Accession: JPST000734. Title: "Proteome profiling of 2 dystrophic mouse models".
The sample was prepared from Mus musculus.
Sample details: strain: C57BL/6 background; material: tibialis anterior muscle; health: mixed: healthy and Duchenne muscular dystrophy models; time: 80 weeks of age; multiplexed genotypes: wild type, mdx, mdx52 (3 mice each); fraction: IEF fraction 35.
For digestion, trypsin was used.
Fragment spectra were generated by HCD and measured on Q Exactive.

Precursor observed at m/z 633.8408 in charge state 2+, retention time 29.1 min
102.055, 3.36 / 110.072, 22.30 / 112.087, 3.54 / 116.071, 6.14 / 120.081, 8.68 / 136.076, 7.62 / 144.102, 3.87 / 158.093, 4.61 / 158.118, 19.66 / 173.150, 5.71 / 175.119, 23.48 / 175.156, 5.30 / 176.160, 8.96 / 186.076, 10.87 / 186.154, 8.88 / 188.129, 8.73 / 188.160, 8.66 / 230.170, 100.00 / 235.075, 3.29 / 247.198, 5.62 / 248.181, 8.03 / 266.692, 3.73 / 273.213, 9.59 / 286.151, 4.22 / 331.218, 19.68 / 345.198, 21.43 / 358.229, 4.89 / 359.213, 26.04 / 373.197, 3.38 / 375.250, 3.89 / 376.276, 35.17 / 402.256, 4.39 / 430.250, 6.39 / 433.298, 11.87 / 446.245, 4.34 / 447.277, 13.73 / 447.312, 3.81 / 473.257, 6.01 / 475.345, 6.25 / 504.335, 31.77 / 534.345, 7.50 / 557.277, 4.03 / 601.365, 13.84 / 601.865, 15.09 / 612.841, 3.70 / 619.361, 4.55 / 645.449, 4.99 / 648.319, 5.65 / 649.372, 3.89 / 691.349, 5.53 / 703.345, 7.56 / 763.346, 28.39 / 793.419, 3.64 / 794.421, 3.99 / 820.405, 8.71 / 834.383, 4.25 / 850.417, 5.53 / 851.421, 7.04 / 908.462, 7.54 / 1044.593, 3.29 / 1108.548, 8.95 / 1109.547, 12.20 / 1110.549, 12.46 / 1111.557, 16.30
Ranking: {"(+229.16)-EAW(+31.99)DAGK(+229.16)": 0.90}
PTMs: a TMT 6/10/11-plex tag on the N-terminus, dioxidation on W3 and a TMT 6/10/11-plex tag on K7 | Molecular formula: C50[13C]8H89N11[15N]2O18 | Calculated mass: 1265.6658 Da | Backbone bonds with an ion: 6 of 6 | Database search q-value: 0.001 | Observed mass: 1265.667 Da
Ion assignments: 376.276 is y1, 433.298 is y2, 504.335 is y3, 619.361 is y4, 908.462 is y6, 359.213 is b1, 430.250 is b2, 648.319 is b3, 763.346 is b4, 834.383 is b5, 820.405 is y5-NH3, 331.218 is a1, 402.256 is a2, 102.055 is immonium E, 230.170 is cleaved tag